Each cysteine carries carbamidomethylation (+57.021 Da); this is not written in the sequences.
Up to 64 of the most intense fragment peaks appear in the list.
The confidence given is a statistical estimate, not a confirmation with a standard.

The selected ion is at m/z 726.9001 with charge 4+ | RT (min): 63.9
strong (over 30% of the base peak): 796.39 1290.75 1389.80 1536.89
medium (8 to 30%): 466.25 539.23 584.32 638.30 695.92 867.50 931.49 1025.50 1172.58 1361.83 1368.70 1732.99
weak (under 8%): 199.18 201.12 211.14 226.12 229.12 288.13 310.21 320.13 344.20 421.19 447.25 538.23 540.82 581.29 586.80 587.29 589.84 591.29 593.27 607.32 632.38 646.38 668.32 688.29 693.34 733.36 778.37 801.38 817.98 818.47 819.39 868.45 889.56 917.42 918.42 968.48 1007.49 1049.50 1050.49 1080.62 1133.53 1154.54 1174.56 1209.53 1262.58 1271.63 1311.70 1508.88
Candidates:
* LDGSKPVRGGIPLVFPVFGTAPDHAQTK | very likely, 90%
Modified residues: none; Monoisotopic mass: 2903.5658 Da; Error: +1.9 ppm; Explained intensity: 70%; Bonds covered: 12 of 27; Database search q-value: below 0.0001; From protein: Glucose-6-phosphate 1-epimerase (SMACR_04833, A0A8S8ZRA4); Taxon: Sordaria macrospora; Residues whose order the peaks leave open: L1-D2, G3-I11, P12-L13, T20-A21, P22-D23, A25-K28
Interpreted peaks: a2 at 201.12, internal IP at 211.14, b2 at 229.12, internal PLV at 310.21, internal VFP at 344.20, internal APDH at 421.19, y4 at 447.25, b11²⁺ at 540.82, b6-NH3 at 581.29, y5 at 584.32, y11²⁺ at 586.80, b19³⁺ at 646.38, y7-H2O at 778.37, y7 at 796.39, y9 at 968.48, y10-H2O at 1007.49, y10 at 1025.50, b11 at 1080.62, y11-H2O at 1154.54, y11 at 1172.58, y12 at 1271.63, b13 at 1290.75, a14 at 1361.83, y13 at 1368.70, b14 at 1389.80, b15 at 1536.89, b17 at 1732.99

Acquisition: Origin (species): Sordaria macrospora. Recorded for this sample: strain: R19027 (wild type); genotype: wild type; genome: PRJNA391581; material: mycelium; time: 7 days; medium: BMM liquid medium; method: trypsin digestion, pH 8. enzyme=trypsin.